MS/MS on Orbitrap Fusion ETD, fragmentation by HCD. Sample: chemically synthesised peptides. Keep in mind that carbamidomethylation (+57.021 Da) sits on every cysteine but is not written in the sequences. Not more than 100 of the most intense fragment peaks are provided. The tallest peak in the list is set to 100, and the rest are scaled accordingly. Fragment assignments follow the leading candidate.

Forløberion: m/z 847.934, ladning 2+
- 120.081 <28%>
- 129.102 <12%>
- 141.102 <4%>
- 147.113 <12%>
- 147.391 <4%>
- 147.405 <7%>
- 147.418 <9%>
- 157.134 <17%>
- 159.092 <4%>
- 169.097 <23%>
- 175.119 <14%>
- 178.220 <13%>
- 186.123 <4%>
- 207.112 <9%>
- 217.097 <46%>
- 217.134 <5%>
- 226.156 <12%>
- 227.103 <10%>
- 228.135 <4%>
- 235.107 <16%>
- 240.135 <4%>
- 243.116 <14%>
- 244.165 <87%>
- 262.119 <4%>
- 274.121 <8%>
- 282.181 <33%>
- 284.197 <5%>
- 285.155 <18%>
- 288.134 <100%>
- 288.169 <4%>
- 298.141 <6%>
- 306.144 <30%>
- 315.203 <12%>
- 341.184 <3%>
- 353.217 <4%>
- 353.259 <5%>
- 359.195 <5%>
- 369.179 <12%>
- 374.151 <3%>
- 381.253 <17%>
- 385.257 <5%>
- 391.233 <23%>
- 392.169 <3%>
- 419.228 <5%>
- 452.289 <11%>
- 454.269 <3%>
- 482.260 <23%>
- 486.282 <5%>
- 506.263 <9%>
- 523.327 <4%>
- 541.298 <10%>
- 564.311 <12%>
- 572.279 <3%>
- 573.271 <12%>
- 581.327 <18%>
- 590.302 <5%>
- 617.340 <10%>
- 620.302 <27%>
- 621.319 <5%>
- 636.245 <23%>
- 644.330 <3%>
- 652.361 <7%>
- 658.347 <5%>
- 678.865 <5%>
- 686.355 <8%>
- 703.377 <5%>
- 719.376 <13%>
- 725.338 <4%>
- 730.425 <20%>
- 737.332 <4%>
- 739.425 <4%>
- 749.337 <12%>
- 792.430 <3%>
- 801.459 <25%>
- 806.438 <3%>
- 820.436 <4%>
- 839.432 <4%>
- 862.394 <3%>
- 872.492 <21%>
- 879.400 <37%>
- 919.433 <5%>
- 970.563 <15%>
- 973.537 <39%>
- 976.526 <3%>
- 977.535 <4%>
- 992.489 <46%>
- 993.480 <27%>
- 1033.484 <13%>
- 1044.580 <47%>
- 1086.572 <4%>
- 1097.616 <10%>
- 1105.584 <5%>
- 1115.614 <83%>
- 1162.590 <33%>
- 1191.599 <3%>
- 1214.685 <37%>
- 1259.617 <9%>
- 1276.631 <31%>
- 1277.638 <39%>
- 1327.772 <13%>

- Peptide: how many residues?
  It has 15 residues.

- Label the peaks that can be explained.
  147.113 y1, 244.165 y2, 359.195 y3, 506.263 y4, 620.302 y5, 719.376 y6, 879.400 y7, 992.489 y8, 1105.584 y9, 1162.590 y10, 1276.631 y11, 235.107 b2, 306.144 b3, 419.228 b4, 590.302 b6, 703.377 b7, 129.102 y1-H2O, 226.156 y2-H2O, 341.184 y3-H2O, 1259.617 y11-NH3, 217.097 b2-H2O, 288.134 b3-H2O, 572.279 b6-H2O, 573.271 b6-NH3, 686.355 b7-NH3, 207.112 a2, 391.233 a4, 839.432 precursor-NH3^2, 284.197 internal GLL, 285.155 internal ING, 374.151 internal CVN, 120.081 imm. F, 993.480 y8 iso1, 1277.638 y11 iso1

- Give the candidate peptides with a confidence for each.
  FSAINGLLCVNFDPK, secure
Likely also present: AEPALVAATAALNTLNR/2 at m/z 848.47, with 175.119 y1, 298.141 b3, 369.179 b4, 482.260 b5, 581.327 b6, 617.340 y5, 652.361 b7, 730.425 y6, 801.459 y7, 872.492 y8, 973.537 y9, 1044.580 y10, 1115.614 y11, 1214.685 y12, 1327.772 y13